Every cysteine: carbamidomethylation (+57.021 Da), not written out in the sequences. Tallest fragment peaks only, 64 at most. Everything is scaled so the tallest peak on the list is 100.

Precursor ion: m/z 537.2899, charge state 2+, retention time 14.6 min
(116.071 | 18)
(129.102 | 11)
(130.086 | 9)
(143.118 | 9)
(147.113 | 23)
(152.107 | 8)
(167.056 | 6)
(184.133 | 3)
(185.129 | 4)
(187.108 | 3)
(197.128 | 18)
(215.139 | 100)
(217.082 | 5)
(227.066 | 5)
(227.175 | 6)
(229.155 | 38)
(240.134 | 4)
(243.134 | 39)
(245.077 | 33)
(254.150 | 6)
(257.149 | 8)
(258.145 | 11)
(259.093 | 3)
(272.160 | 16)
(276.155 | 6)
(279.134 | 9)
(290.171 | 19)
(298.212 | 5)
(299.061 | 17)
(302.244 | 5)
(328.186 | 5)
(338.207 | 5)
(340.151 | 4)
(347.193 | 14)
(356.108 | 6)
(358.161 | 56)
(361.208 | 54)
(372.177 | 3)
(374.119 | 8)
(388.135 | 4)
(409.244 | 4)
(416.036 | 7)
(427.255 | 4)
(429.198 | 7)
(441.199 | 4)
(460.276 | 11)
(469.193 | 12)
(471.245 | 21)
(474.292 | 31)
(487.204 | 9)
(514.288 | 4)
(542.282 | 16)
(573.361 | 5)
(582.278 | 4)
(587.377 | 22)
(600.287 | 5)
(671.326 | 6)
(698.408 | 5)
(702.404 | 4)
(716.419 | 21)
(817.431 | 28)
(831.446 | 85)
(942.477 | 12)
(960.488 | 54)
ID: LEDELLAE(+14.02)K
Reliability: 0.90
Calculated monoisotopic mass: 1072.5652 Da
Matched intensity: 70%
Measured neutral mass: 1072.565 Da
Order not fixed by the main ion series: none
Annotated peaks:
(116.071 | 18) [n/a]
(129.102 | 11) [y1-H2O]
(130.086 | 9) [y1-NH3]
(143.118 | 9) [n/a]
(147.113 | 23) [y1]
(152.107 | 8) [n/a]
(167.056 | 6) [n/a]
(184.133 | 3) [n/a]
(185.129 | 4) [internal LA]
(187.108 | 3) [n/a]
(197.128 | 18) [n/a]
(215.139 | 100) [a2]
(217.082 | 5) [internal ED-CO]
(227.066 | 5) [internal ED-H2O]
(227.175 | 6) [internal LL]
(229.155 | 38) [n/a]
(240.134 | 4) [n/a]
(243.134 | 39) [b2]
(245.077 | 33) [internal ED]
(254.150 | 6) [n/a]
(257.149 | 8) [n/a]
(258.145 | 11) [n/a]
(259.093 | 3) [n/a]
(272.160 | 16) [y2-H2O]
(276.155 | 6) [n/a]
(279.134 | 9) [n/a]
(290.171 | 19) [y2]
(298.212 | 5) [internal LLA]
(299.061 | 17) [n/a]
(302.244 | 5) [n/a]
(328.186 | 5) [internal LAE(+14.02)]
(338.207 | 5) [n/a]
(340.151 | 4) [b3-H2O]
(347.193 | 14) [n/a]
(356.108 | 6) [internal EDE-H2O]
(358.161 | 56) [b3]
(361.208 | 54) [y3]
(372.177 | 3) [n/a]
(374.119 | 8) [internal EDE]
(388.135 | 4) [n/a]
(409.244 | 4) [n/a]
(416.036 | 7) [n/a]
(427.255 | 4) [internal ELLA]
(429.198 | 7) [n/a]
(441.199 | 4) [n/a]
(460.276 | 11) [n/a]
(469.193 | 12) [b4-H2O]
(471.245 | 21) [internal DELL]
(474.292 | 31) [y4]
(487.204 | 9) [b4]
(514.288 | 4) [n/a]
(542.282 | 16) [n/a]
(573.361 | 5) [n/a]
(582.278 | 4) [b5-H2O]
(587.377 | 22) [y5]
(600.287 | 5) [b5]
(671.326 | 6) [n/a]
(698.408 | 5) [y6-H2O]
(702.404 | 4) [n/a]
(716.419 | 21) [y6]
(817.431 | 28) [n/a]
(831.446 | 85) [y7]
(942.477 | 12) [y8-H2O]
(960.488 | 54) [y8]

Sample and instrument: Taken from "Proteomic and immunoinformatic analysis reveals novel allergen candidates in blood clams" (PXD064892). Cleaved with trypsin. Instrument = Orbitrap Exploris 240.